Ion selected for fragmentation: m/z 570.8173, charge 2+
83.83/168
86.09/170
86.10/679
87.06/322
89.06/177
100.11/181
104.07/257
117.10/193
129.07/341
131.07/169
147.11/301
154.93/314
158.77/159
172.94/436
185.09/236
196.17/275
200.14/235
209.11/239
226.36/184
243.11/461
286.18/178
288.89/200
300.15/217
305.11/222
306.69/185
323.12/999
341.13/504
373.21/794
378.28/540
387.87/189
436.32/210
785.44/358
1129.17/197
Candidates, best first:
1) GANIDLALPEK [0.99]
Chemical formula: C50H85N13O17; Explained intensity: 34%; Cleavages seen: 5 of 10; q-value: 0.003; Organism: Desulfovibrio ferrophilus; Neutral mass: 1139.620 Da; Order taken from the database: G1-A2, D5-L8, P9-E10
Explained peaks: 86.10 -> imm(L/I), 87.06 -> imm(N), 129.07 -> b2, 147.11 -> y1, 243.11 -> b3, 300.15 -> internal DLA, 373.21 -> y3, 785.44 -> y7

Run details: The sample was prepared from Desulfovibrio ferrophilus. Conditions of this sample: strain: IS5; material: whole cells. The sample was digested using trypsin. Data acquired on Q Exactive HF.